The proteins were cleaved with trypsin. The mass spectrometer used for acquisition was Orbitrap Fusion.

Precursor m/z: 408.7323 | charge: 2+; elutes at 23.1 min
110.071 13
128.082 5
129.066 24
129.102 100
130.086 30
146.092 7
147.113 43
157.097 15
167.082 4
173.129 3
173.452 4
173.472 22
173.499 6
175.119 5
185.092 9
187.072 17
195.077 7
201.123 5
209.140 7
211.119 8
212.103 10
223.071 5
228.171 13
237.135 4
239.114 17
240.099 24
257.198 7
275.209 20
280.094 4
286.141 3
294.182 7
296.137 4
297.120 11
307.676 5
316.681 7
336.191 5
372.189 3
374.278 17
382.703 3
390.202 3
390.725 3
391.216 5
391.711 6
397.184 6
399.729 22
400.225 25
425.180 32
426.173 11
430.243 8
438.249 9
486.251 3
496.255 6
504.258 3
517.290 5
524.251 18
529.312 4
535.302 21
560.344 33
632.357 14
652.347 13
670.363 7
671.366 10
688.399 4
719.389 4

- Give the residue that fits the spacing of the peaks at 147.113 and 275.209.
  Taking the difference yields 128.096, in agreement with lysine (K), residue mass 128.095.

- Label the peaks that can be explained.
  147.11	y1
275.21	y2
374.28	y3
560.34	y5
688.40	y6
670.36	b6
129.10	y1-H2O
130.09	y1-NH3
257.20	y2-H2O
671.37	y6-NH3
336.19	y6-NH3++
239.11	b2-H2O
240.10	b2-NH3
296.14	b3-H2O
297.12	b3-NH3
425.18	b4-H2O
524.25	b5-H2O
652.35	b6-H2O
399.73	precursor-H2O++
400.23	precursor-NH3++
187.07	int GE
228.17	int VK
286.14	int GEV

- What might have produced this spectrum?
  QQGEVKK (almost certain, 99%)

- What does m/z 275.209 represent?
  The peak at m/z 275.209 is y2: the last 2 residues (KK), charge 1+.

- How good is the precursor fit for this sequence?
  We calculate m/z 408.7323, so the error is -0.1 ppm.

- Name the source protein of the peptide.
  Cell growth-regulating nucleolar protein (LYAR, Q9NX58), residues 180 to 186.

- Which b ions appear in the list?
  b6.